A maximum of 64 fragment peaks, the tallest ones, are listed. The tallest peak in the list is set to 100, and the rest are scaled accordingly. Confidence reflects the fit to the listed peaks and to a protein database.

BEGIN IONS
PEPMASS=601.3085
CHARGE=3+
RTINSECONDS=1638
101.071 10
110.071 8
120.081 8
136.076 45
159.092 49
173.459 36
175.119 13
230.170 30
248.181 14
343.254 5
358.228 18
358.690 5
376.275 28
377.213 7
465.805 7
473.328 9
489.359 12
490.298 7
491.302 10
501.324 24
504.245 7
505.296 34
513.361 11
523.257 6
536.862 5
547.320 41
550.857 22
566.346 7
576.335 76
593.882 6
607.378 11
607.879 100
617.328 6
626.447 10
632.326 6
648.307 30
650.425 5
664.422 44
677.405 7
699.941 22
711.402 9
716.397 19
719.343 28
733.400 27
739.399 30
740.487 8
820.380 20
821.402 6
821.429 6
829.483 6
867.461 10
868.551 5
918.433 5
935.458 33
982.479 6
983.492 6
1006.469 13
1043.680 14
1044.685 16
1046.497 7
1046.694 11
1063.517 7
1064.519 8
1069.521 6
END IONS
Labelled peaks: 175.119 y1 | 377.213 y3 | 490.298 y4 | 547.320 y5 | 733.400 y6 | 935.458 y8 | 1063.517 y9 | 358.228 b1 | 505.296 b2 | 576.335 b3 | 739.399 b4 | 867.461 b5 | 982.479 b6 | 1069.521 b7 | 358.690 y6-NH3++ | 918.433 y8-NH3 | 1046.497 y9-NH3 | 523.257 y9-H2O++ | 711.402 a4 | 101.071 imm Q | 120.081 imm F | 136.076 imm Y | 159.092 imm W | 230.170 tag ion | 1064.519 y9 isotope
Candidate sequences:
1) (tmt)-QFAYQN(deam)SWGLTTR (0.95)
PTMs: a TMT 6/10/11-plex tag on the N-terminus and deamidation on N6; Calculated monoisotopic mass: 1800.8998 Da; Error: +2.2 ppm; Matched intensity: 45%; Backbone bonds with an ion: 11 of 12; From protein: Bifunctional glutamate/proline--tRNA ligase (EPRS1, P07814); Protein's organism: Homo sapiens; Order not fixed by the main ion series: none

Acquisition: Species: Homo sapiens. Sample details: material: sperm from semen; clinical group: normal. Proteins were subjected to digestion with trypsin. Tandem mass spectra were obtained on Orbitrap Fusion by means of HCD fragmentation.